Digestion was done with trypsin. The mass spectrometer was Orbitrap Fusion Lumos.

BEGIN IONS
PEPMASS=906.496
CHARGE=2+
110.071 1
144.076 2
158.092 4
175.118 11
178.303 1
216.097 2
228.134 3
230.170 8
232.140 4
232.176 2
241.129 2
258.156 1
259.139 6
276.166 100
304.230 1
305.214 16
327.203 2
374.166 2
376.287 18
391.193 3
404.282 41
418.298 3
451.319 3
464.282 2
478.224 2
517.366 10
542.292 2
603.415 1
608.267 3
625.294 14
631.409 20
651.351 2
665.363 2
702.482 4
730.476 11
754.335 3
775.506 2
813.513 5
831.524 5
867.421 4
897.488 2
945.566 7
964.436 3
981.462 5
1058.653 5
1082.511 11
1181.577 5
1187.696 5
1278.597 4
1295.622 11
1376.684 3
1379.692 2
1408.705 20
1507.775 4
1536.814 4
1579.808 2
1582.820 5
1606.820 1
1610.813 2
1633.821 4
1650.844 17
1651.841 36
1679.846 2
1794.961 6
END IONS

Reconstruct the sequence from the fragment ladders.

Since the precursor at m/z 906.496 has charge 2+, its neutral mass is 1810.977 Da.

Reading from the C-terminal end, the y series starts at water plus a proton (19.018):
y1 175.118: +156.100 = R
y2 276.166: +101.048 = T
y3 391.193: +115.027 = D
y4 478.224: +87.031 = S
y5 625.294: +147.070 = F
y6 754.335: +129.041 = E
y7 867.421: +113.086 = L/I
y8 981.462: +114.041 = N
y9 1082.511: +101.049 = T
y10 1181.577: +99.066 = V
y11 1295.622: +114.045 = N
y12 1408.705: +113.083 = L/I
From the final y ion to the full peptide (MH+): 403.28 = V with the terminal +304.21

The b ladder begins at 1.007 (a proton) and is read from the N-terminus:
b1 404.282: +403.275 = V with the terminal +304.21
b2 517.366: +113.084 = L/I
b3 631.409: +114.043 = N
b4 730.476: +99.067 = V
b5 831.524: +101.048 = T
b6 945.566: +114.042 = N
b7 1058.653: +113.087 = L/I
b8 1187.696: +129.043 = E
b(n) 1536.814: +349.118 = a gap (residues unknown)
From the last b ion to the whole peptide (MH+, less water): 257.16 = a mass that would fit R + T

The matched peptide reads (tmtpro)-VLNVTNLEFSDTR and has a calculated mass of 1810.975 Da. The mass differences alone cannot distinguish L from I.

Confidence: 0.99
Ions assigned:
y1: 175.118
y2: 276.166
y3: 391.193
y4: 478.224
y5: 625.294
y6: 754.335
y7: 867.421
y8: 981.462
y9: 1082.511
y10: 1181.577
y11: 1295.622
y12: 1408.705
b1: 404.282
b2: 517.366
b3: 631.409
b4: 730.476
b5: 831.524
b6: 945.566
b7: 1058.653
b8: 1187.696
b11: 1536.814
y1-NH3: 158.092
y2-H2O: 258.156
y2-NH3: 259.139
y3-NH3: 374.166
y5-NH3: 608.267
y8-NH3: 964.436
y11-NH3: 1278.597
b5-H2O: 813.513
a1: 376.287
a3: 603.415
a4: 702.482
precursor-H2O++: 897.488
internal-TN: 216.097
internal-LN: 228.134
internal-LNV: 327.203
cleaved tag: 305.214